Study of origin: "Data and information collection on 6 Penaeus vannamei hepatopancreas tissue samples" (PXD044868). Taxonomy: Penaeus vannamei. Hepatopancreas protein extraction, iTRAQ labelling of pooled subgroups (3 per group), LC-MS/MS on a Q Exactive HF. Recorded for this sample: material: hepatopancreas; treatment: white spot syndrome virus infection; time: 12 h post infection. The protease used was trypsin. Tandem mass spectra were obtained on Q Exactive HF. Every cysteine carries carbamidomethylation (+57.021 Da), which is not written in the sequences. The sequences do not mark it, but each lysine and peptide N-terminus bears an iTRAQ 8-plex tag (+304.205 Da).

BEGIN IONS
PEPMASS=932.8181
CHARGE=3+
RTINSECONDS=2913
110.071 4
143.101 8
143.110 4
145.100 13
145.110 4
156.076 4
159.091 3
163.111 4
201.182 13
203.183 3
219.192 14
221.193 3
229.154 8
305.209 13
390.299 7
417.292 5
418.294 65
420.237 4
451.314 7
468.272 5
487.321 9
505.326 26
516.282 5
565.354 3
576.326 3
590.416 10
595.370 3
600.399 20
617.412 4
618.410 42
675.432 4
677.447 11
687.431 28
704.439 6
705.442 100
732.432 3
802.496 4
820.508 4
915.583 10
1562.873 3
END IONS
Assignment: YWVNTIAGPVWNTEEHSGK
Estimated confidence: weak, 60%
Close rivals: n/a
Measured neutral mass: 2795.432 Da
Fragment ions:
110.07,imm. H
159.09,imm. W
451.31,y1
468.27,b1
595.37,y3
732.43,y4